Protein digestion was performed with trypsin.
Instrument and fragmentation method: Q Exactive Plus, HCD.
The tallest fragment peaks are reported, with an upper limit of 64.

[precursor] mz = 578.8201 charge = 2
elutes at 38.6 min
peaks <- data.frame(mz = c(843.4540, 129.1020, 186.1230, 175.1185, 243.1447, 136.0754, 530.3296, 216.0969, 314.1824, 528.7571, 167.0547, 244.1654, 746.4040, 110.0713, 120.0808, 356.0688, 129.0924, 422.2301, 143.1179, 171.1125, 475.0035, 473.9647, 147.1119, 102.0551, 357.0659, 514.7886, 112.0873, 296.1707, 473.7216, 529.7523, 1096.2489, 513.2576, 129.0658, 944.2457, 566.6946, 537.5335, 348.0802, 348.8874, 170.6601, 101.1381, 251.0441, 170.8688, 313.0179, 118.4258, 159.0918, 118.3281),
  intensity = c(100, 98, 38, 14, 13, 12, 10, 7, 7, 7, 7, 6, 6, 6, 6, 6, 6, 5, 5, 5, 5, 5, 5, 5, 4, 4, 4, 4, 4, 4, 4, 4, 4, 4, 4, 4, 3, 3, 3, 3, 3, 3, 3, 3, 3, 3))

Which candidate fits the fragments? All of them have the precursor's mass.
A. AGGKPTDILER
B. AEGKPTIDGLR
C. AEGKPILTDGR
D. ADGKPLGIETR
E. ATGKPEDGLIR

A fits best. Tally of matched b and y ions: 8 for A, 1 for B, 1 for C, 1 for D and 1 for E.

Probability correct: 98%
Peak labels: 102.06 -> imm. E, 112.09 -> imm. R-NH3, 129.07 -> b2, 175.12 -> y1, 243.14 -> int GGK, 296.17 -> b4-H2O, 314.18 -> b4, 422.23 -> y7(2+), 514.79 -> y9(2+), 530.33 -> y4, 746.40 -> y6, 843.45 -> y7